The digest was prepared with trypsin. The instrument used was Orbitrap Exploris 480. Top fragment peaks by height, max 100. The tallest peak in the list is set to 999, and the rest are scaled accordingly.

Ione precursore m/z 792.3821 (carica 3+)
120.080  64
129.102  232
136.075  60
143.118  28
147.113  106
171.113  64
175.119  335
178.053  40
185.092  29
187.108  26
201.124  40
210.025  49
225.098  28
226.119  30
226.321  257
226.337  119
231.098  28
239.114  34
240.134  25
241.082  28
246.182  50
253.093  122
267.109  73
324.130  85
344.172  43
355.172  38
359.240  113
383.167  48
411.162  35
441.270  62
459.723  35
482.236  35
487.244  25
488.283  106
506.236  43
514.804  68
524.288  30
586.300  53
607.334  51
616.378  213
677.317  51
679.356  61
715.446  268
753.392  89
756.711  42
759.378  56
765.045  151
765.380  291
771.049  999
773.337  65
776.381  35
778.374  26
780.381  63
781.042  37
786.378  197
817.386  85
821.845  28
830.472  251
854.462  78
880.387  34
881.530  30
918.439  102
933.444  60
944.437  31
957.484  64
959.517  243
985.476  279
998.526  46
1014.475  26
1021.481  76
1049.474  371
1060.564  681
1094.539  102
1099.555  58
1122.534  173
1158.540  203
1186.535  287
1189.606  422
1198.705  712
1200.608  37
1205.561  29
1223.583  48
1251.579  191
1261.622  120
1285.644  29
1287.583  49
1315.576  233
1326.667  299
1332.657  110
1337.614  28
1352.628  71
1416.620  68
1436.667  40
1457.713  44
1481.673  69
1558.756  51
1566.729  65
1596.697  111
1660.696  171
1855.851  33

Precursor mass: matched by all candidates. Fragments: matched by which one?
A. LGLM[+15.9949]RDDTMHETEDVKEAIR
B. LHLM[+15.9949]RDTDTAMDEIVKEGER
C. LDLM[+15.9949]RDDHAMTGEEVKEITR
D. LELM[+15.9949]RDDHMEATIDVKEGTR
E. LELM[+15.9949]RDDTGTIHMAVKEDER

The answer is LGLM[+15.9949]RDDTMHETEDVKEAIR, option A.

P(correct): 99%
Fragment annotation:
175.119  y1+ +R
359.240  y3+ +AI
488.283  y4+ +E
616.378  y5+ +K
715.446  y6+ +V
830.472  y7+ +D
959.517  y8+ +E
1060.564  y9+ +T
1189.606  y10+ +E
1326.667  y11+ +H
1457.713  y12+ +M
1558.756  y13+ +T
171.113  b2+ +LG
817.386  b7+
918.439  b8+ +T
459.723  b8++
1049.474  b9+ +M
1186.535  b10+ +H
1315.576  b11+ +E
1416.620  b12+ +T
773.337  b13++ +E
1660.696  b14+ +D
880.387  b15++ +V
944.437  b16++ +K
586.300  y10-H2O++
753.392  b7-CH4SO+
985.476  b9-CH4SO+
1122.534  b10-CH4SO+
1251.579  b11-CH4SO+
1352.628  b12-CH4SO+
1481.673  b13-CH4SO+
1596.697  b14-CH4SO+
821.845  b14-H2O++
143.118  a2+
1021.481  a9+
1158.540  a10+
1287.583  a11+
771.049  precursor-CH4SO+++
786.378  precursor-H2O+++
231.098  int(ET)
239.114  int(HE-CO)
267.109  int(HE)